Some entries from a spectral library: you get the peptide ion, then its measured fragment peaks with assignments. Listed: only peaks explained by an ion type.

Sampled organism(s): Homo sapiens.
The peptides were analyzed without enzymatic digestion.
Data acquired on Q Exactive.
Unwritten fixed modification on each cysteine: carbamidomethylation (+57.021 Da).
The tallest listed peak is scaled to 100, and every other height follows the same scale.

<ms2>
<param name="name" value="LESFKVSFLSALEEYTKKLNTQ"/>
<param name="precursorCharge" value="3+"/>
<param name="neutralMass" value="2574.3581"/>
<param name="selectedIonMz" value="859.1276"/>
<mz_array>120.0809 136.0754 147.0762 215.1385 228.1338 243.1330 248.1233 330.1643 459.2220 603.3433 605.3286 704.3969 731.4386 832.4867 978.5169 995.5471 1107.5763 1120.6003 1124.5947 1138.6057 1191.6375 1209.6504 1235.6188 1253.6348 1366.7256 1437.7427 1784.9465 1871.9672 1953.0297 1971.0422 2081.0972 2099.1274 2101.1265 2328.2622 2333.2256 2575.3530</mz_array>
<intensity_array>2 2 3 4 2 6 4 3 2 3 2 3 2 3 2 5 2 3 6 2 3 4 2 5 2 2 2 10 3 10 2 6 5 2 15 100</intensity_array>
<assignment>"immonium F" "immonium Y" "y1" "a2" "internal LN" "b2" "y2" "b3" "b4-H2O" "y5" "b5" "b6" "y6" "y7" "y8-NH3" "y8" "y9-NH3" "b10-H2O" "y9" "b10" "b11-H2O" "b11" "y10-H2O" "y10" "y11" "y12" "y15" "y16" "y17-H2O" "y17" "y18-H2O" "y18" "b18" "b20" "y20" "precursor"</assignment>
</ms2>
Confidence: 0.99

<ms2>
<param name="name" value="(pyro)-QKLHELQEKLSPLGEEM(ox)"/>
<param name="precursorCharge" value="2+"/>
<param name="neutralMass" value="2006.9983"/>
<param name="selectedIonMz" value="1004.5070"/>
<mz_array>166.0531 277.0847 295.0963 397.2089 462.2817 481.1586 490.2777 526.2516 619.3198 627.2974 691.2935 704.4083 732.4038 778.3247 860.4666 989.5024 995.5042 1019.5056 1117.6021 1148.5444 1212.6678 1230.6871 1299.7040 1317.7156 1389.6843 1527.8489 1584.8727 1655.7990 1695.8976 1713.9052 1824.9481 1842.9601 2007.9948</mz_array>
<intensity_array>2 3 2 2 2 3 4 2 5 3 11 1 5 4 3 4 4 2 3 2 4 3 4 12 2 7 1 4 1 8 2 12 100</intensity_array>
<assignment>"y1" "y2-H2O" "y2" "internal PLGE" "a4" "y4" "b4" "internal PLGEE" "b5" "y6-CH4SO" "y6" "a6" "b6" "y7" "b7" "b8" "precursor-H2O(2+)" "y9" "b9" "y10" "b10-H2O" "b10" "b11-H2O" "b11" "y12" "b13" "b14" "y14" "b15-H2O" "b15" "b16-H2O" "b16" "precursor"</assignment>
</ms2>
Confidence: 0.99